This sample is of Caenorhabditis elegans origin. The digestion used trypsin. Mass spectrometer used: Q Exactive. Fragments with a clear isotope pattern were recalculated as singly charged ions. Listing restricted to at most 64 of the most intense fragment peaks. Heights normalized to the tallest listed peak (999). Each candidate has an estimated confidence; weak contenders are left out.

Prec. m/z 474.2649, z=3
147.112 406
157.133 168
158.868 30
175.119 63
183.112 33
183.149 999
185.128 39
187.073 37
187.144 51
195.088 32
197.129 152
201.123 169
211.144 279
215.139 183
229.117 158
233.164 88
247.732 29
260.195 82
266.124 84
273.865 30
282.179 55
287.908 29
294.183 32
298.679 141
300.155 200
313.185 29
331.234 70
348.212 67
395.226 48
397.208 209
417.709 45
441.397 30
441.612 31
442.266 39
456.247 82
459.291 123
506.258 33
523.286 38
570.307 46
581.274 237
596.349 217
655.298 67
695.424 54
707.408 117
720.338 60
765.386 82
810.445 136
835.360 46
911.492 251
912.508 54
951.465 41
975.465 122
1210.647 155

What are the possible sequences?
PLADLTDVHQAIK
Confidence: 0.99

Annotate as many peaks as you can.
183.149 = a2 | 147.112 = y1 | 211.144 = b2 | 911.492 = y8 | 596.349 = y5 | 397.208 = b4 | 300.155 = internal LAD | 215.139 = internal LT | 201.123 = internal DL-CO | 157.133 = internal LA-CO | 229.117 = internal DL | 1210.647 = y11 | 197.129 = internal LT-H2O | 298.679 = y5^2 | 810.445 = y7 | 459.291 = y4 | 266.124 = internal HQ | 260.195 = y2 | 456.247 = y8^2 | 331.234 = y3 | 348.212 = y6^2 | 282.179 = b3 | 695.424 = y6 | 187.144 = internal LT-CO | 570.307 = y10^2 | 185.128 = internal LA | 442.266 = y4-NH3 | 187.073 = internal AD | 313.185 = internal QAI